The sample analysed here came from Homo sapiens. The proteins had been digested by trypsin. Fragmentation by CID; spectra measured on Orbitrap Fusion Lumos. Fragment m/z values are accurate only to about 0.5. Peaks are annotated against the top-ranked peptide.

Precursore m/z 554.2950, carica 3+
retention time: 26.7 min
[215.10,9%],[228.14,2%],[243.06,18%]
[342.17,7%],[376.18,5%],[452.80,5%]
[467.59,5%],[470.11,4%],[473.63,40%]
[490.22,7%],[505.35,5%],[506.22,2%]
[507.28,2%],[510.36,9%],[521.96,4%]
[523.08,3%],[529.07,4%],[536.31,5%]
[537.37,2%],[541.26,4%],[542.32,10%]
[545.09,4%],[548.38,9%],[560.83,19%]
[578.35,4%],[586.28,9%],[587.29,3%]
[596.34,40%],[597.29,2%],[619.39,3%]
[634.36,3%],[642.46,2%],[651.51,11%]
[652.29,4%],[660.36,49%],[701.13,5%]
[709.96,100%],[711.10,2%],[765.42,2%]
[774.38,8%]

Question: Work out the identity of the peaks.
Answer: y1 at 376.18, y2 at 490.22, y3 at 619.39, y6^2 at 510.36, y7^2 at 560.83, y8^2 at 596.34, y9^2 at 660.36, y10^2 at 709.96, y10^3 at 473.63, y11^2 at 774.38, b2 at 243.06, b3 at 342.17, b4 at 470.11, b5 at 541.26, b10^2 at 586.28, y9-H2O^2 at 651.51, a2 at 215.10, p-H2O^3 at 548.38

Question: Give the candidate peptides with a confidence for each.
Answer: {"LEVQATDREENK[TMT6plex]": "99%"}

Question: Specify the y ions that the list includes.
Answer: y1, y2, y3, y6, y7, y8, y9, y10 and y11.

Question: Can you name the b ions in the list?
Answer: b2, b3, b4, b5 and b10.

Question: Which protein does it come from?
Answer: DNA topoisomerase 1 (TOP1, P11387), residues 701 to 712.